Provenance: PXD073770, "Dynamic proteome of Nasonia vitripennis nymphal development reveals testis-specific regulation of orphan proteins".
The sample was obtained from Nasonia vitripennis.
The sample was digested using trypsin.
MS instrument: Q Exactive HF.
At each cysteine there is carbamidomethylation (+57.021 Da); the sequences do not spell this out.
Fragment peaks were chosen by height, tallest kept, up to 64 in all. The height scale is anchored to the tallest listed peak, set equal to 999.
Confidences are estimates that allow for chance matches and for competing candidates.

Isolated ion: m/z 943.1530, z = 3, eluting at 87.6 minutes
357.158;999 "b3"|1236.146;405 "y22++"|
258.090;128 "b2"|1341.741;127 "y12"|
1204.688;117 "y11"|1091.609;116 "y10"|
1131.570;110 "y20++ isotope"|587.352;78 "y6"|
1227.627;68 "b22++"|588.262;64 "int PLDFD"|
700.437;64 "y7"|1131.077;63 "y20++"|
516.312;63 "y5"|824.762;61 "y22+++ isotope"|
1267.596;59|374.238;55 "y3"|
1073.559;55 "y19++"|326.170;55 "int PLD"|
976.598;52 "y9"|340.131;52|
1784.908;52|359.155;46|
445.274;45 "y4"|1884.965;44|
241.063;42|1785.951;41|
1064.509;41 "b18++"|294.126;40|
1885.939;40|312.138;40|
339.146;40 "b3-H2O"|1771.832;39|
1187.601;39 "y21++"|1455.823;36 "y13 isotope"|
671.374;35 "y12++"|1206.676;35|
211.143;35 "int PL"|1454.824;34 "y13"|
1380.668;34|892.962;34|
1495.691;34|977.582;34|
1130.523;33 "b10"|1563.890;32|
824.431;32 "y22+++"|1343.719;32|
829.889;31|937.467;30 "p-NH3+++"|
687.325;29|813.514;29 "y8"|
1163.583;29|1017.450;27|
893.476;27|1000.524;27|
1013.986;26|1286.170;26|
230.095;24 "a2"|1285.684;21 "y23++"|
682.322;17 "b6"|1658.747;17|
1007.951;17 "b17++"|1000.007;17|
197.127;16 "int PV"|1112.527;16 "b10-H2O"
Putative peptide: CPVPLDFDVSNELHLDYIIAAANLK
Confidence in the match: high, 99%
Other possibilities: none
Calculated monoisotopic mass: 2826.4262 Da | Share of listed intensity explained: 77% | Bond coverage: 17 of 24 | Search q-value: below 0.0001 | Protein's organism: Nasonia vitripennis